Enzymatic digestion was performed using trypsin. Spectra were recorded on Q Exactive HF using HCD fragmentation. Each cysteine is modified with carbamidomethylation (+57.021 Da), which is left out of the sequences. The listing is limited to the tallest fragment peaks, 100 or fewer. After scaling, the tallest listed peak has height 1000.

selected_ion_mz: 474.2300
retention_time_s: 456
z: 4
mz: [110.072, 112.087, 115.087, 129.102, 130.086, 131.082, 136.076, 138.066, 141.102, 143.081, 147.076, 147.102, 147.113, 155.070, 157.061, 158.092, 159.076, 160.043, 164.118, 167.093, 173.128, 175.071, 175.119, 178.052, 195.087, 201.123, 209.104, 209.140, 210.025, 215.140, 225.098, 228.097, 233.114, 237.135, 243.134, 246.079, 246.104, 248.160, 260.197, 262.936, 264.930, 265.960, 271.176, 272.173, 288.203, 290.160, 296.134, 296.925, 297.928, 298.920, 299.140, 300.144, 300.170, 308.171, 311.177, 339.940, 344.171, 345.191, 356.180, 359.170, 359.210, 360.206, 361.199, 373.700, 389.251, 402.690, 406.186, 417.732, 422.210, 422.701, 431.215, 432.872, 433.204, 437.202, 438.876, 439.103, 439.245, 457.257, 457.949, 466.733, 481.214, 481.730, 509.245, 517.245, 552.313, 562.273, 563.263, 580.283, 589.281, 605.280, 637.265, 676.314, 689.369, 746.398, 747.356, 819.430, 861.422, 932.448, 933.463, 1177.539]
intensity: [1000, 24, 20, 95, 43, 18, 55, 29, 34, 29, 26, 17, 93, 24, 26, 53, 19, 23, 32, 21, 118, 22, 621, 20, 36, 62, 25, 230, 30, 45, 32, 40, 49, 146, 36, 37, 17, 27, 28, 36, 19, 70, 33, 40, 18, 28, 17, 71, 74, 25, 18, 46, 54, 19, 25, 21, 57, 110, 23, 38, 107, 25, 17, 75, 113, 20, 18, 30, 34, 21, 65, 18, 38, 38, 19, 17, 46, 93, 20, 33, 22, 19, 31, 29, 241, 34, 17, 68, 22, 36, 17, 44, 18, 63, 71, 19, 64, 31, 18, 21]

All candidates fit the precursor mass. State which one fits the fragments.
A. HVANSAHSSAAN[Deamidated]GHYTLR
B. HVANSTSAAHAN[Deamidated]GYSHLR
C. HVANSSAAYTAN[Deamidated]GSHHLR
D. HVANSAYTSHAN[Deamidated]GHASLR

Option A. How many b and y ions match? 23 for A, 6 for B, 6 for C and 9 for D.

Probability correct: 99%
Annotated peaks: imm(H) 110.072, imm(R-NH3) 112.087, int. AA-CO 115.087, int. SA-CO 131.082, imm(Y) 136.076, int. AA 143.081, int. SS-CO 147.076, int. SS-H2O 157.061, y1-NH3 158.092, int. SA 159.076, int. GH-CO 167.093, int. SS 175.071, y1 175.119, int. GH 195.087, int. AH 209.104, a2 209.140, int. TL 215.140, int. HS 225.098, b2 237.135, y2-NH3 271.176, y2 288.203, b3-H2O 290.160, int. SAH 296.134, b3 308.171, y5++ 345.191, b7++ 359.170, y6++ 373.700, y3 389.251, b8++ 402.690, b4 422.210, y7-NH3++ 422.701, y7++ 431.215, b9-H2O++ 437.202, y12+++ 438.876, y8++ 466.733, b10++ 481.730, b5 509.245, b11++ 517.245, y4 552.313, b6-H2O 562.273, b6-NH3 563.263, b6 580.283, y11++ 589.281, y5 689.369, y6 746.398, y7 861.422, y8 932.448